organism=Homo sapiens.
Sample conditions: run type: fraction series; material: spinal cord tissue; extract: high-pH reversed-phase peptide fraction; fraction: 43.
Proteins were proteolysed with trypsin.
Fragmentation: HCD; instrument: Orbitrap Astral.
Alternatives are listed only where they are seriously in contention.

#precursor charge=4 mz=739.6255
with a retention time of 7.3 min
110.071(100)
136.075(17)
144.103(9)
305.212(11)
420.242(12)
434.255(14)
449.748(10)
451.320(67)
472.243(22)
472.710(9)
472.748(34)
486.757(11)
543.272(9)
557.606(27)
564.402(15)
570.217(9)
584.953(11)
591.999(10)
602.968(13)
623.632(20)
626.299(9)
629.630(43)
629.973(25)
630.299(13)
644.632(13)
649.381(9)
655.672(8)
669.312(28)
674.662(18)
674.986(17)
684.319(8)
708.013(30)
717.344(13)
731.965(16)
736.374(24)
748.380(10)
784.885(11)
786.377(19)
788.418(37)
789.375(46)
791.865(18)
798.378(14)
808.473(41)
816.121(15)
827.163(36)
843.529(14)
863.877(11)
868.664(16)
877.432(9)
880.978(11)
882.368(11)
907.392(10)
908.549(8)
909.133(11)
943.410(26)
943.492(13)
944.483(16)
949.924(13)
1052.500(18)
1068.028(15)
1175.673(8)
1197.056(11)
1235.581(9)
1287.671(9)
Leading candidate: [+304.2071]-EN[+0.9840]GVTHPIDYHTTDYVDEIK[+304.2071] (confidence 85%)
Mass error: -2.2 ppm
Intensity explained: 25%
Bonds covered: 6 of 19
Protein match: Synaptic vesicle membrane protein VAT-1 homolog (VAT1, Q99536)
Position in protein: 231-250
Peak labels: 110.071 = imm(H) | 136.075 = imm(Y) | 305.212 = intact tag | 434.255 = b1 | 451.320 = y1 | 472.243 = b6++ | 564.402 = y2 | 784.885 = b11++ | 808.473 = y4